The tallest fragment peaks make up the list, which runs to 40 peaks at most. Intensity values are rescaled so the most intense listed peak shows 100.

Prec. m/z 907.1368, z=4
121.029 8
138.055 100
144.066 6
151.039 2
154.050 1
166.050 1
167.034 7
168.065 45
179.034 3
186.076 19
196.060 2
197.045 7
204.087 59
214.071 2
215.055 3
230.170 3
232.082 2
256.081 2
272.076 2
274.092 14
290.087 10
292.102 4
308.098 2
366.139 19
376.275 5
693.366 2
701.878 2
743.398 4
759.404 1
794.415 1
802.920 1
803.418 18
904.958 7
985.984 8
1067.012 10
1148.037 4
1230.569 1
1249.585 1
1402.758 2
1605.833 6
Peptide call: [TMT6plex]-N[Glycan:HexNAc4Hex5NeuAc1NeuGc1]ATQHMDK[TMT6plex] with an M+2 precursor - 0.90
Mods: a TMT 6/10/11-plex tag on the N-terminus, an N-glycan of composition HexNAc4Hex5NeuAc1NeuGc1 on N1 and a TMT 6/10/11-plex tag on K8; Chemical formula: C137[13C]8H237N21[15N]2O80S; Calculated mass: 3622.5114 Da; Explained intensity: 87%; Bond coverage: 2 of 7; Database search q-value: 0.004; From protein: Hemopexin (HPX, Q3SZV7); Location: 241-248; Protein's organism: Bos taurus; Stretches of unproven order: N1-Q4, H5-D7
Annotated peaks:
ox HexNAc fragment	138.055
ox HexNAc	204.087
ox HexNAc-2H2O	168.065
ox HexNAc-H2O	186.076
ox HexHexNAc	366.139
Y1++	803.418
ox NeuAc-H2O	274.092
Y4++	1067.012
ox NeuGc-H2O	290.087
Y3++	985.984
Y2++	904.958
ox HexNAc fragment	144.066
Y1	1605.833
y1	376.275
ox NeuAc	292.102
Y5++	1148.037
whole tag	230.170
Y0++	701.878
ox NeuGc	308.098
Y0	1402.758
y4	759.404

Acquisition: Taxon: Bos taurus. The sample: material: serum. Enzyme used for proteolysis: trypsin. Instrument = Q Exactive.